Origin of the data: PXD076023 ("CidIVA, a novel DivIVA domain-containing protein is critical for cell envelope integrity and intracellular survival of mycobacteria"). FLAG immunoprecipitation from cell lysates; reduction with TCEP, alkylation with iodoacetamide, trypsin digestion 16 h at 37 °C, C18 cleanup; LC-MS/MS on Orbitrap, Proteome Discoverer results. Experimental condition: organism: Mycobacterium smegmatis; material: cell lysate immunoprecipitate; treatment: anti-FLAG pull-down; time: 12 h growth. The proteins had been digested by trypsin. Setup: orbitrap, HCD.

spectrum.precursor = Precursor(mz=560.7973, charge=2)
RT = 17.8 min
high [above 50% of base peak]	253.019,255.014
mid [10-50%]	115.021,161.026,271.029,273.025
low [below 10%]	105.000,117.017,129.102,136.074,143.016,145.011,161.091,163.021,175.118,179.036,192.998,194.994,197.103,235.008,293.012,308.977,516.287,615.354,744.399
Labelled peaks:
175.118	y1
197.103	b2-NH3
516.287	y6
615.354	y7
136.074	Y immonium
744.399	y8
Proposed peptide: GRYEVAGGGVR (90%)
PTMs: none
Calculated monoisotopic mass: 1119.5785 Da
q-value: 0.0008
Observed mass: 1119.580 Da
Residues whose order the peaks leave open: G1-Y3, A6-V10